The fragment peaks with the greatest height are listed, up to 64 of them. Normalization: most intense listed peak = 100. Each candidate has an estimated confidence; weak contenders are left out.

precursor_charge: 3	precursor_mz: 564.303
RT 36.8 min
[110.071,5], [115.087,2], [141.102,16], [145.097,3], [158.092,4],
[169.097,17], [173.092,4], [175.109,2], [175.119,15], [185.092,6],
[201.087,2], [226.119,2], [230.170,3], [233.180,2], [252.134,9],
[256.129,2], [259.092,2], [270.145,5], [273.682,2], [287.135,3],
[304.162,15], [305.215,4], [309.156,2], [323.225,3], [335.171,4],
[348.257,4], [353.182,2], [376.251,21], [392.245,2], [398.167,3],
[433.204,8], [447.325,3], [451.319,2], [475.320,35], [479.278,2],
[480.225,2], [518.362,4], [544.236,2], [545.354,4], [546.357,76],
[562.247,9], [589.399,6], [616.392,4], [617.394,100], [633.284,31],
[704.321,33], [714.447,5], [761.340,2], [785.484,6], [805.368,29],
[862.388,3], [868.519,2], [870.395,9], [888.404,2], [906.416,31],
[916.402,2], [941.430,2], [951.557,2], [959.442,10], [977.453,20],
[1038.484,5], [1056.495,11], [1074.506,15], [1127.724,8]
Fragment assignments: 175.119: y1 +R, 304.162: y2 +E, 433.204: y3 +E, 562.247: y4 +E, 633.284: y5 +A, 704.321: y6 +A, 805.368: y7 +T, 906.416: y8 +T, 977.453: y9 +A, 1074.506: y10 +P, 376.251: b1 +(tmtpro)-A, 475.320: b2 +V, 546.357: b3 +A, 617.394: b4 +A, 714.447: b5 +P, 785.484: b6 +A, 158.092: y1-NH3, 287.135: y2-NH3, 544.236: y4-H2O, 888.404: y8-H2O, 959.442: y9-H2O, 480.225: y9-H2O^2, 1056.495: y10-H2O, 868.519: b7-H2O, 348.257: a1, 447.325: a2, 518.362: a3, 589.399: a4, 141.102: AP-CO internal, 145.097: AT-CO internal, 169.097: AP internal, 173.092: AT internal, 201.087: AE internal, 252.134: PAT-H2O internal, 259.092: EE internal, 270.145: PAT internal, 305.215: intact tag
Putative peptide: (tmtpro)-AVAAPATTAAEEER
Assignment confidence: almost certain, 99%
Modifications: a TMTpro tag on the N-terminus
Explained intensity: 87%
Cleavages seen: 13 of 13
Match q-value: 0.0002
Protein: Large neutral amino acids transporter small subunit 1 (Slc7a5, Q63016)
Residues: 10-23
Protein's organism: Rattus norvegicus
Measured neutral mass: 1689.887 Da
Order not shown by the fragments: none

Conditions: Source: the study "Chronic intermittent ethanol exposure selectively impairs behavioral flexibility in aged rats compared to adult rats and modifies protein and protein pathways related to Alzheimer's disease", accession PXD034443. The sample was obtained from Rattus norvegicus. Sample details: material: hippocampus; time: aged (70 weeks old at start); tmt mix: ethanol gavage and water gavage rats; fraction: 14. The digesting enzyme was trypsin. Instrument used: Q Exactive HF.